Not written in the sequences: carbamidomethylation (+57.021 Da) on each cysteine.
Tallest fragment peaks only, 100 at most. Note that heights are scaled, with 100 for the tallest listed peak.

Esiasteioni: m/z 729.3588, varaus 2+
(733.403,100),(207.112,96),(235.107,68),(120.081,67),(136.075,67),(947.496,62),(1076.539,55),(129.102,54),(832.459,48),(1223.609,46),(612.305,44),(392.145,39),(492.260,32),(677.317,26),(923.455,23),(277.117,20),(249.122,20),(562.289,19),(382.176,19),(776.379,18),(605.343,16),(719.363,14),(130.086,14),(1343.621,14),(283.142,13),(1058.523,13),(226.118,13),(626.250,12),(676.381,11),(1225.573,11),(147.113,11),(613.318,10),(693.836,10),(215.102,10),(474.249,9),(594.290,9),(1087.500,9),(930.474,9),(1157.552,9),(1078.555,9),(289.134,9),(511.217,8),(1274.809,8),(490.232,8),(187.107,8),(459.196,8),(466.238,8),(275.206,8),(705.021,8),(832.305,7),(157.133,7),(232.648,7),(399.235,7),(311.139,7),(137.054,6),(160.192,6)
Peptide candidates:
#1 AYFEDVGALGCKK (confidence 0.99)
Molecular formula: C65H100N16O20S; Mass error: +0.7 ppm; Explained intensity: 79%; From protein: Cysteine--tRNA ligase (cysS, A0ABM5M3E5); Residues: 96-108; Precursor neutral mass: 1456.703 Da
Annotation: 733.403 -> y7 | 207.112 -> a2 | 235.107 -> b2 | 120.081 -> imm F | 136.075 -> imm Y | 947.496 -> y9 | 1076.539 -> y10 | 129.102 -> y1-H2O | 832.459 -> y8 | 1223.609 -> y11 | 612.305 -> y11²⁺ | 392.145 -> internal FED | 492.260 -> y4 | 277.117 -> internal FE | 249.122 -> internal FE-CO | 382.176 -> b3 | 605.343 -> y5 | 130.086 -> y1-NH3 | 283.142 -> internal YF-CO | 1058.523 -> y10-H2O | 626.250 -> b5 | 676.381 -> y6 | 147.113 -> y1 | 693.836 -> y12²⁺ | 215.102 -> internal DV | 474.249 -> y9²⁺ | 930.474 -> y9-NH3 | 289.134 -> internal CK | 511.217 -> b4 | 187.107 -> internal DV-CO | 275.206 -> y2 | 311.139 -> internal YF
Likely also present: GNKVDVVKGEAYFVDSNSVR (3+), giving 399.235 -> b4 | 562.289 -> y5 | 677.317 -> y6 | 923.455 -> y8 | 1157.552 -> y10 | 1343.621 -> y12

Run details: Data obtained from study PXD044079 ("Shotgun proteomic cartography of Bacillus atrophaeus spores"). The sample material stems from Bacillus atrophaeus ATCC 9372. Recorded for this sample: strain: ATCC 9372; material: spores; extract: SDS-PAGE single band, trypsin digest. Digestion was done with trypsin. Acquired on Q Exactive HF.